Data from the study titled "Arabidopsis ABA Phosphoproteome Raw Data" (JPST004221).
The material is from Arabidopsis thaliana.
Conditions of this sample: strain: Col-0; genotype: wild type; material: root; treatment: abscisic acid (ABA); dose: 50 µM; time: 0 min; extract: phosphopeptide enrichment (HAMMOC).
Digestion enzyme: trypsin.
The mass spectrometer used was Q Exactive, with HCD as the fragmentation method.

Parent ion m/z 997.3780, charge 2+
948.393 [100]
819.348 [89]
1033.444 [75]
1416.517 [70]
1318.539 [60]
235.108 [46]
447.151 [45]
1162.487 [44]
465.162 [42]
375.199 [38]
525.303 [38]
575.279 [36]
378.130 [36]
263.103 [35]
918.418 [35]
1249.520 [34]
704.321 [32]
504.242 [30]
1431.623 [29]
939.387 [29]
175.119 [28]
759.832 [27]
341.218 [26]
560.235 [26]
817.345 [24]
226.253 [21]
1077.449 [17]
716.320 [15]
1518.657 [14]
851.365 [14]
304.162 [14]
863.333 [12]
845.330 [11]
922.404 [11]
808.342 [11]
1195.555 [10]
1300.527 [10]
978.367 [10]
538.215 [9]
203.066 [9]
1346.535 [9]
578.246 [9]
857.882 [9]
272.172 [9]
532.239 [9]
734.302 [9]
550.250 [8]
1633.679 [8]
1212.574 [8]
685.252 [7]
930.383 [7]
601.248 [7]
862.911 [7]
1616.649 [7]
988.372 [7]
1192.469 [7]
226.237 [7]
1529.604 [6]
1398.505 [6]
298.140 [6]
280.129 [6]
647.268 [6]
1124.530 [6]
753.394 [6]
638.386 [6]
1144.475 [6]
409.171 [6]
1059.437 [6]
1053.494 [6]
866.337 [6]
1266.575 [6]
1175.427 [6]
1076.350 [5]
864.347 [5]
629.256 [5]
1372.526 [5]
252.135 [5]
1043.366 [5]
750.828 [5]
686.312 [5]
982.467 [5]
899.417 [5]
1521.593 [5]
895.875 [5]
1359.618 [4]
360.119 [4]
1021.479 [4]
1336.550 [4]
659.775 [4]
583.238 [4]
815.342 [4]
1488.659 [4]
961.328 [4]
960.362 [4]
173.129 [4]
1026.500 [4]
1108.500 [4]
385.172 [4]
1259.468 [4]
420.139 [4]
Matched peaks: 175.119 y1 | 203.066 int DS | 235.108 a2 | 263.103 b2 | 304.162 y2 | 360.119 b3-H2O | 375.199 y3 | 378.130 b3 | 447.151 b4-H2O | 465.162 b4 | 504.242 y4 | 550.250 a5 | 560.235 b5-H2O | 575.279 y5 | 578.246 b5 | 647.268 b6-H3PO4 | 659.775 y12-H3PO4++ | 686.312 y6-H2O | 704.321 y6 | 716.320 y13-H3PO4++ | 734.302 b7-H3PO4 | 759.832 y14-H3PO4++ | 817.345 y15-H3PO4++ | 819.348 y7 | 866.337 y15++ | 918.418 y8 | 948.393 prec-H3PO4++ | 961.328 b8 | 978.367 b9-H3PO4 | 988.372 prec-H2O++ | 1033.444 y9 | 1076.350 b9 | 1144.475 y10-H2O | 1162.487 y10 | 1192.469 b11-H3PO4 | 1249.520 y11 | 1318.539 y12-H3PO4 | 1398.505 y12-H2O | 1416.517 y12 | 1431.623 y13-H3PO4 | 1518.657 y14-H3PO4 | 1521.593 b14-H3PO4 | 1529.604 y13 | 1633.679 y15-H3PO4
Call: DFDSIS[Phospho]SEDVDEAEAER (prob. 0.98)
Modified residues: phosphorylation on S6; Formula: C77H117N20O40P; Mass error: -3.0 ppm; Explained intensity: 71%; Bond coverage: 15 of 16; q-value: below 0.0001; Neutral mass: 1992.741 Da; Order not fixed by the main ion series: D1-F2